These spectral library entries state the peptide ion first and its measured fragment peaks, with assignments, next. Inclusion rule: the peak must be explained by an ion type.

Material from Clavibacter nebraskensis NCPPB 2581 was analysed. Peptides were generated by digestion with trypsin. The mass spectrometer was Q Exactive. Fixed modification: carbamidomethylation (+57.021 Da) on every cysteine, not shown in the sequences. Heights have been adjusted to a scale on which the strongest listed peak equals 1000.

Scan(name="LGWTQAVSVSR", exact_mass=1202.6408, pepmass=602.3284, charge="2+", mz=[86.10, 159.09, 171.11, 175.12, 244.11, 262.15, 345.15, 357.19, 361.22, 415.23, 448.25, 458.24, 508.77, 536.78, 547.32, 618.36, 640.31, 746.41, 847.46, 1090.56], intensity=[13, 121, 11, 12, 23, 20, 12, 27, 27, 13, 233, 53, 23, 20, 276, 526, 18, 766, 1000, 280], ann=["imm(L/I)", "imm(W)", "b2", "y1", "internal GW", "y2", "internal GWT", "b3", "y3", "y8-H2O++", "y4", "b4", "y9-NH3++", "y10-H2O++", "y5", "y6", "b6-NH3", "y7", "y8", "y10"])
Certainty: 0.99

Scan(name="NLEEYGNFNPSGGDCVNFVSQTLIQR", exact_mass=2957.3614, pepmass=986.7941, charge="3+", mz=[228.13, 303.18, 357.18, 414.16, 416.26, 486.22, 529.35, 630.39, 649.28, 758.45, 828.46, 845.48, 939.46, 944.55, 950.40, 1081.47, 1091.62, 1188.65, 1205.66, 1304.73], intensity=[18, 44, 23, 18, 66, 12, 50, 116, 21, 91, 72, 1000, 120, 595, 50, 45, 370, 134, 890, 65], ann=["b2", "y2", "b3", "internal PSGGD", "y3", "b4", "y4", "y5", "b5", "y6", "y7-NH3", "y7", "y17++", "y8", "b8-NH3", "b9", "y9", "y10-NH3", "y10", "y11"])
Certainty: 0.99